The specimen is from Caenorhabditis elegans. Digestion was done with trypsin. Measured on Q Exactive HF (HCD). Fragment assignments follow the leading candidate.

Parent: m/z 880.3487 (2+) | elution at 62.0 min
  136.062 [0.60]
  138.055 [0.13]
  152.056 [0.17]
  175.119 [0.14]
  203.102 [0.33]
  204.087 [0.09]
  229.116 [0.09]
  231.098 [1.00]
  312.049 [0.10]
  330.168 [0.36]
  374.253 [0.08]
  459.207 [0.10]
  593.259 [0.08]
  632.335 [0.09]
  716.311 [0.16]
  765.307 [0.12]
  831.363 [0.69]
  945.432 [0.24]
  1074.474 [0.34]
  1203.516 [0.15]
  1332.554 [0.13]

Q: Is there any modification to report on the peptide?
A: Yes - phosphorylation on S8.

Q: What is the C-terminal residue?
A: R, arginine.

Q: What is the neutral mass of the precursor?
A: Applying (m/z − 1.00728) × 2 yields 1758.683 Da.

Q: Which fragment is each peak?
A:
  175.119 y1
  203.102 a2
  229.116 internal EV
  231.098 b2
  330.168 b3
  374.253 y3
  459.207 b4
  632.335 y5
  716.311 y12-98^2
  765.307 y12^2
  831.363 p-98^2
  945.432 y8-98
  1074.474 y9-98
  1203.516 y10-98
  1332.554 y11-98

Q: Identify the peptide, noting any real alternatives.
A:
* TEVEEEES(ph)DEEKAR [0.99]

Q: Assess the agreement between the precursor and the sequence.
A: The error is -0.3 ppm relative to the theoretical m/z of 880.3489.